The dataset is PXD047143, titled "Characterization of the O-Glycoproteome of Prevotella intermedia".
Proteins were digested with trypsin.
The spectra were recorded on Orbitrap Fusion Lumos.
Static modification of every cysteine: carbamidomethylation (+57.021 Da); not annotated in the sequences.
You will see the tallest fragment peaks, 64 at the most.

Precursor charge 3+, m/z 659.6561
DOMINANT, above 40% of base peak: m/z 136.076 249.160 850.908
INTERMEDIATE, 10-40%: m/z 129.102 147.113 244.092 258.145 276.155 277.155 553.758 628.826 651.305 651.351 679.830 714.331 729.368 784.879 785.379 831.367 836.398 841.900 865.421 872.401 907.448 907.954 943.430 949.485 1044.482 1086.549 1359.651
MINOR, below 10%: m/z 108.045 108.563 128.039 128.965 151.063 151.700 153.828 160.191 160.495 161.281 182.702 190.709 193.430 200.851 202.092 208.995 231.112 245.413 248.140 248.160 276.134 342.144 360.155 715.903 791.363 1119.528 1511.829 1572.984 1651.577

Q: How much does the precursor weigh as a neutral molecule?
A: That works out to 1975.946 Da: (m/z − 1.00728) × 3.

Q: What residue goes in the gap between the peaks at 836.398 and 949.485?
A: It works out to 113.087, which fits leucine or isoleucine (L/I) (residue mass 113.084).

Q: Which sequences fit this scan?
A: YLDQVSNAHLSDETKEK
Confidence: 0.99

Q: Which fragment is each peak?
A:
mz,ion
147.11,y1
276.16,y2
836.40,y7
949.49,y8
1086.55,y9
679.83,y12^2+
729.37,y13^2+
850.91,y15^2+
907.45,y16^2+
277.16,b2
129.10,y1-18
258.15,y2-18
784.88,y14-17^2+
841.90,y15-18^2+
249.16,a2
244.09,internal DQ
136.08,Y immonium
785.38,y14-17^2+ 13C
907.95,y16^2+ 13C
Apparently also in the isolation window: QFTASASYDTTK [z=2] - y2 248.16, b2 276.13, y6 714.33, y8 872.40, y9 943.43, y10 1044.48